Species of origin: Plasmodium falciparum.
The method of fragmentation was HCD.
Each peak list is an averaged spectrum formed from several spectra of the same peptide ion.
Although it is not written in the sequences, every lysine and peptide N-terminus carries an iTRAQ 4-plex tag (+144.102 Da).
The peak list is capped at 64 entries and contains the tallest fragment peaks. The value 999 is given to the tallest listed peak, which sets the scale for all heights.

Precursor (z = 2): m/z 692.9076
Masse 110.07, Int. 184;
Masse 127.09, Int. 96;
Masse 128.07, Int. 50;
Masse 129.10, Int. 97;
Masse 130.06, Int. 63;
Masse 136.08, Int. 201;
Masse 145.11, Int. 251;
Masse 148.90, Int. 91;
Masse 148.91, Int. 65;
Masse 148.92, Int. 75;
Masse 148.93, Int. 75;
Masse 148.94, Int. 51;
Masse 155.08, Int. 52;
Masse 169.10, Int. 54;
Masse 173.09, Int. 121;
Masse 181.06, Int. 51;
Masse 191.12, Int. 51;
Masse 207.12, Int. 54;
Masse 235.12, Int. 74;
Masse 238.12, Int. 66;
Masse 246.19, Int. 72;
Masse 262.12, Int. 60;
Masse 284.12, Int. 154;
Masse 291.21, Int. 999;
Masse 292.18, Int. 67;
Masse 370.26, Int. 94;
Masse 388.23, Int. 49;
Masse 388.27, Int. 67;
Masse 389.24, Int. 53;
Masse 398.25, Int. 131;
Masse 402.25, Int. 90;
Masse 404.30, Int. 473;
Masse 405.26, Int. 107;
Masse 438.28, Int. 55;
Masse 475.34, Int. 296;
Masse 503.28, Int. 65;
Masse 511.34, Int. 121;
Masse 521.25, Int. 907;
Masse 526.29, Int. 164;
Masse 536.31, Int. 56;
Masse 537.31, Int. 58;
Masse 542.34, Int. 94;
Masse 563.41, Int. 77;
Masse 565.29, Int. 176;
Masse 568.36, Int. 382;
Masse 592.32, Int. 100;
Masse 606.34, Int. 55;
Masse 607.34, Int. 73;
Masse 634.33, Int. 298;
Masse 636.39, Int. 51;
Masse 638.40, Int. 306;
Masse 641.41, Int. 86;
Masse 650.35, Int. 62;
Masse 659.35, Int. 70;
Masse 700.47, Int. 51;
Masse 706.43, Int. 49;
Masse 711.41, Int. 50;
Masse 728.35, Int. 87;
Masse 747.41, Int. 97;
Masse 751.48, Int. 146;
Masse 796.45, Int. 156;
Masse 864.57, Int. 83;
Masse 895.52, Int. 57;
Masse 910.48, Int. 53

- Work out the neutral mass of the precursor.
  The m/z less the proton mass (1.00728), all multiplied by 2, is 1383.801 Da.

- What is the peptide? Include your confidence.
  {"FNDIIYAIK": "99%"}

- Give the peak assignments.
  291.21: y1 +K; 404.30: y2 +I; 475.34: y3 +A; 638.40: y4 +Y; 751.48: y5 +I; 864.57: y6 +I; 292.18: b1 +F; 521.25: b3 +ND; 634.33: b4 +I; 747.41: b5 +I; 910.48: b6 +Y; 606.34: a4; 136.08: imm Y; 145.11: tag ion